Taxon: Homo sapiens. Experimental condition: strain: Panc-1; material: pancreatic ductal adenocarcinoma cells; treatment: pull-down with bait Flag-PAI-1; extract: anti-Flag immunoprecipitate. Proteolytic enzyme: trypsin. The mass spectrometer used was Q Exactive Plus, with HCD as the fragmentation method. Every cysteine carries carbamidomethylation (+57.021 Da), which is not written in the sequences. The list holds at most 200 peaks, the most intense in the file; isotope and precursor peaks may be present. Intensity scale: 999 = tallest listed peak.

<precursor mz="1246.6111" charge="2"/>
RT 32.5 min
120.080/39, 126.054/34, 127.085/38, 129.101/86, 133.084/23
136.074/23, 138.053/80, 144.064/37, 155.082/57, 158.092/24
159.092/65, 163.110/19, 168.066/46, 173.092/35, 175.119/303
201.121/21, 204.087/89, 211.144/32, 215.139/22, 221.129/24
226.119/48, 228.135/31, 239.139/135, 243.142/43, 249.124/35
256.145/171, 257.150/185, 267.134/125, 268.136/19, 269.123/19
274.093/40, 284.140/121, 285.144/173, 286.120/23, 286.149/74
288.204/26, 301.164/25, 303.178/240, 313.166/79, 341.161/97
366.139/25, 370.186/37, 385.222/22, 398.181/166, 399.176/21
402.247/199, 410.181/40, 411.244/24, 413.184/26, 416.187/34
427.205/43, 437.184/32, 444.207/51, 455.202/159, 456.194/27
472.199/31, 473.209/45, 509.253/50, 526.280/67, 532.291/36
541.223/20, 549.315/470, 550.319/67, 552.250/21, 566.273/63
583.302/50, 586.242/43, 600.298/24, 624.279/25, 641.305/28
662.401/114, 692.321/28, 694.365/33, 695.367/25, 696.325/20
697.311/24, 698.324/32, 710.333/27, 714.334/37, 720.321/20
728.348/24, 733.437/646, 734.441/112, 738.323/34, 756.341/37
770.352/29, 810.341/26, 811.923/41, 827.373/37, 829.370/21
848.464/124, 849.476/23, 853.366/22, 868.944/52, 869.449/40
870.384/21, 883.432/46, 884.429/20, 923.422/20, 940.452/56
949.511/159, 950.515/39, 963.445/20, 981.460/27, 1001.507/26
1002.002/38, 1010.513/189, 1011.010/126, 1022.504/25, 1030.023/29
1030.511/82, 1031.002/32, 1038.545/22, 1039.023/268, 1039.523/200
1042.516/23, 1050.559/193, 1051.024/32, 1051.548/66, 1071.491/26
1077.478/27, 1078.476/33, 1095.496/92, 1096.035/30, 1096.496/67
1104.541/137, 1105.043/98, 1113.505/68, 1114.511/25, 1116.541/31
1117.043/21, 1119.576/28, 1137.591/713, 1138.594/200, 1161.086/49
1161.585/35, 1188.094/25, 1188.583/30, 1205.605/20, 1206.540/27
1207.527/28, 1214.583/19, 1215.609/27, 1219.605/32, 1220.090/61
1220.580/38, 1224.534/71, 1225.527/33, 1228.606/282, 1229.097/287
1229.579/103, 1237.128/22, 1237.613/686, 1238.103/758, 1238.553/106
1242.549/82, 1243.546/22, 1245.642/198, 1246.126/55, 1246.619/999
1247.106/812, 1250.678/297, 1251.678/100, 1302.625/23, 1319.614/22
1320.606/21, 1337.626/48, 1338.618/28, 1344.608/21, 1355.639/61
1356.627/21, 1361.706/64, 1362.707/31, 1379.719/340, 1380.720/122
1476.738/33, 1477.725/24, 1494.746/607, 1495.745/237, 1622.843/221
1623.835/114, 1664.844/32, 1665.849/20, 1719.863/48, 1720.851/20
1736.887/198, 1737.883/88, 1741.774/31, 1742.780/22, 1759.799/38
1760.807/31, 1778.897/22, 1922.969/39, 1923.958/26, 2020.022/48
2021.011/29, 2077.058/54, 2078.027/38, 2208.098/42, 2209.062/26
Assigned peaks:
175.119	y1
303.178	y2
402.247	y3
549.315	y4
662.401	y5
733.437	y6
848.464	y7
949.511	y8
1050.559	y9
1137.591	y10
1250.678	y11
1379.719	y12
1494.746	y13
1622.843	y14
811.923	y14^2
1736.887	y15
868.944	y15^2
1922.969	y16
2020.022	y17
1010.513	y17^2
1039.023	y18^2
2208.098	y19
1104.541	y19^2
1161.086	y20^2
285.144	b2
416.187	b3
473.209	b4
756.341	b6
870.384	b7
1113.505	b9
1242.549	b10
1355.639	b11
1759.799	b15
158.092	y1-NH3
385.222	y3-NH3
532.291	y4-NH3
1119.576	y10-H2O
1361.706	y12-H2O
1476.738	y13-H2O
1719.863	y15-NH3
1001.507	y17-H2O^2
1002.002	y17-NH3^2
1030.023	y18-H2O^2
1030.511	y18-NH3^2
1096.035	y19-NH3^2
267.134	b2-H2O
455.202	b4-H2O
552.250	b5-H2O
738.323	b6-H2O
981.460	b8-NH3
1095.496	b9-H2O
1224.534	b10-H2O
1337.626	b11-H2O
1741.774	b15-H2O
963.445	b17-H2O^2
144.064	a1
257.150	a2
728.348	a6
1237.613	precursor-H2O^2
1246.619	precursor^2
127.085	int(GP-CO)
155.082	int(GP)
228.135	int(VQ)
256.145	int(PW-CO)
284.140	int(PW)
286.120	int(MGP)
341.161	int(GPW)
398.181	int(PWN)
472.199	int(MGPW)
526.280	int(PWNK)
641.305	int(PWNKD)
770.352	int(PWNKDE)
120.080	imm(F)
159.092	imm(W)
268.136	b2-H2O+i
286.149	b2+i
550.319	y4+i
734.441	y6+i
869.449	y15^2+i
950.515	y8+i
1011.010	y17^2+i
1039.523	y18^2+i
1096.496	b9-H2O+i
1105.043	y19^2+i
1114.511	b9+i
1138.594	y10+i
1161.585	y20^2+i
1225.527	b10-H2O+i
1243.546	b10+i
1251.678	y11+i
1338.618	b11-H2O+i
1362.707	y12-H2O+i
1380.720	y12+i
1495.745	y13+i
1623.835	y14+i
1737.883	y15+i
1742.780	b15-H2O+i
1760.807	b15+i
1923.958	y16+i
2021.011	y17+i
Assignment: [Acetyl]-ELMGPWNKDEISTTDAIFVQR
P(correct): 30%
Observed mass: 2491.208 Da